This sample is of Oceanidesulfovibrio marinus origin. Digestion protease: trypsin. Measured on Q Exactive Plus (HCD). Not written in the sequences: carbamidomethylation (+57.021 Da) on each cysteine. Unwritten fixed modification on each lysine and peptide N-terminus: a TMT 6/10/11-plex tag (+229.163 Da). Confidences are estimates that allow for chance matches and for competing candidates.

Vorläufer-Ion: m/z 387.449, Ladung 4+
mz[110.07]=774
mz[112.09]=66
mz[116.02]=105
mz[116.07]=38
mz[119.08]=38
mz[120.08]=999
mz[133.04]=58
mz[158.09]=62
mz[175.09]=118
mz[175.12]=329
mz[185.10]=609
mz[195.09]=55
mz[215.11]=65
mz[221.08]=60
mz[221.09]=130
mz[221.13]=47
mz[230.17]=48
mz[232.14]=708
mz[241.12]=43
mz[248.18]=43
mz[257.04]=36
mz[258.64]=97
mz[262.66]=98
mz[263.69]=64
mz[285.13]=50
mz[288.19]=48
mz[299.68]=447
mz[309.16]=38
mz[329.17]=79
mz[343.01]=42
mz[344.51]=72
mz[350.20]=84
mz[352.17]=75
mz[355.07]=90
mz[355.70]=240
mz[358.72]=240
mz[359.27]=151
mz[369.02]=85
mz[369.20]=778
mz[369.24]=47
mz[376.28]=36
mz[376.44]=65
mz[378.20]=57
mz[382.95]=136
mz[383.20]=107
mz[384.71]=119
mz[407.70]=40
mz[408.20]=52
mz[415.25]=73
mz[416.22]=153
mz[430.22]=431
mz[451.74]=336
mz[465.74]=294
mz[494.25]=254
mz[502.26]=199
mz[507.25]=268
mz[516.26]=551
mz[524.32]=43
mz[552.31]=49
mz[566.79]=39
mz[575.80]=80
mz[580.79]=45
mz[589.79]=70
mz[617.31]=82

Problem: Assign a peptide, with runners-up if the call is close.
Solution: RPDTCATFHGR
Confidence: 0.99

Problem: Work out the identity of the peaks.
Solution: 175.12 (y1) | 232.14 (y2) | 369.20 (y3) | 185.10 (y3++) | 516.26 (y4) | 258.64 (y4++) | 617.31 (y5) | 309.16 (y5++) | 299.68 (b3++) | 350.20 (b4++) | 430.22 (b5++) | 465.74 (b6++) | 589.79 (b8++) | 158.09 (y1-NH3) | 215.11 (y2-NH3) | 352.17 (y3-NH3) | 507.25 (b7-H2O++) | 580.79 (b8-H2O++) | 382.95 (precursor-H2O++++) | 383.20 (precursor-NH3++++) | 195.09 (internal HG) | 285.13 (internal FH) | 110.07 (Imm-H) | 112.09 (Imm-R-NH3) | 120.08 (Imm-F) | 133.04 (Imm-C(cam)) | 230.17 (intact tag)